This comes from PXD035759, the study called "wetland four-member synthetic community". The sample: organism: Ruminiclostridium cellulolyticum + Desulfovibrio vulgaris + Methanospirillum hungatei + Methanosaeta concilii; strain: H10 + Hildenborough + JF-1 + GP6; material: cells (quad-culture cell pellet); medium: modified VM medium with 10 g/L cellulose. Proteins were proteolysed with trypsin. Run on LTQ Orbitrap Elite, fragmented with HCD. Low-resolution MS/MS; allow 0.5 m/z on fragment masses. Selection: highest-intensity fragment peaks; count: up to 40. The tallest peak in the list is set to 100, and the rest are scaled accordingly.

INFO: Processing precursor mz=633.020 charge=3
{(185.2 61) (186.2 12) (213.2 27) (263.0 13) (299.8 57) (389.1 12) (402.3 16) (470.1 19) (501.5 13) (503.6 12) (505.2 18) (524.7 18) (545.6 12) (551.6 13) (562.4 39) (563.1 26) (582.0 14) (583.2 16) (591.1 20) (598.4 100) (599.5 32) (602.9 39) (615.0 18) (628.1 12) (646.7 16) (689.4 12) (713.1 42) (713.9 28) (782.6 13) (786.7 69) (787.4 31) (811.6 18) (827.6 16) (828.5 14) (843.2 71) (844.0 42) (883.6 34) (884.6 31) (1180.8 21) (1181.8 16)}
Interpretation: LVIM[Oxidation]DEPTVGLDPVVRK
Assignment confidence: 0.99
Molecular formula: C84H145N21O26S; Share of listed intensity explained: 61%; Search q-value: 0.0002; Protein match: ABC transporter related (Ccel_0966, B8I968); Protein's organism: Ruminiclostridium cellulolyticum; Measured neutral mass: 1896.038 Da; Order not shown by the fragments: L1-V2, D5-E6, P7-V9, G10-D12, V15-K17
Fragment annotation: y5+ 598.4 | y15++ 843.2 | y14++ 786.7 | a2+ 185.2 | y5++ 299.8 | y13++ 713.1 | y15+++ 562.4 | y8+ 883.6 | y5+ M+1 599.5 | b2+ 213.2 | y11+ 1180.8 | y11++ 591.1 | y14+++ 524.7 | y3+ 402.3 | y11+ M+1 1181.8 | y11-H2O++ 582.0 | y4+ 501.5 | a6+ 689.4